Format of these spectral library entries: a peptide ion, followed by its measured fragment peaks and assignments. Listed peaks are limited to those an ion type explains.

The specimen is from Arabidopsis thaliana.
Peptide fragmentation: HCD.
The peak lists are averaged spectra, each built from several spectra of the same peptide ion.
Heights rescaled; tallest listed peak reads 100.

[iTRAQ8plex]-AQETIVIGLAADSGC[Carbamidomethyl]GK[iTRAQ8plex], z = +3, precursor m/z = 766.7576
143.117 15 int(IG-28)
171.112 15 int(IG)
305.209 13 intact tag
376.246 41 b1
451.313 25 y1
504.304 29 b2
508.335 29 y2
633.346 42 b3
716.383 62 b4-18
725.387 14 y4
734.394 92 b4
812.419 17 y5
829.467 25 b5-18
847.479 100 b5
946.546 61 b6
1116.652 17 b8
Confidence: high, 99%